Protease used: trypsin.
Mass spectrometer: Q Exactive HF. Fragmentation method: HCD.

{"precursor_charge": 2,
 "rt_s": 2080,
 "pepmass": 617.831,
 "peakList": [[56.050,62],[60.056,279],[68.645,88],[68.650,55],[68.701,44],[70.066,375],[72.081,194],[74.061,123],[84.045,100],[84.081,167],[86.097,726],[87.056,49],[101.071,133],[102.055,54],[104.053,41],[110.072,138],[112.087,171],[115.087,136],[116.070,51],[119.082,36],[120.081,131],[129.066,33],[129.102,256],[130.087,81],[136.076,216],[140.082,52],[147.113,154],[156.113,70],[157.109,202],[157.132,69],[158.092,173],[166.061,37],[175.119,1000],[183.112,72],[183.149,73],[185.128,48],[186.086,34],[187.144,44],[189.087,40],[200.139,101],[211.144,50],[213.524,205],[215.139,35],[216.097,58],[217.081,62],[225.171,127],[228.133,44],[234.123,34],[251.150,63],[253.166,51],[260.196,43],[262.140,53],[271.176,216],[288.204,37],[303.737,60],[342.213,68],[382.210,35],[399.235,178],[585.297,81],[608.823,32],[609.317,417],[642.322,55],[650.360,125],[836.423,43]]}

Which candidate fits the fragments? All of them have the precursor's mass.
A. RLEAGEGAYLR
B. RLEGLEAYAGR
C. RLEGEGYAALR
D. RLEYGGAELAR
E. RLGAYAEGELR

C

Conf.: 99%
Peak assignments:
84.045,imm(E-H2O)
86.097,imm(L/I)
102.055,imm(E)
112.087,imm(R-NH3)
136.076,imm(Y)
157.109,y1-H2O
157.132,int(AL-CO)
158.092,y1-NH3
175.119,y1
185.128,int(AL)
253.166,b2-NH3
271.176,y2-NH3
288.204,y2
342.213,y3-NH3
382.210,b3-NH3
399.235,b3
585.297,b5
608.823,p-H2O^2
609.317,p-NH3^2
642.322,b6
650.360,y6
836.423,y8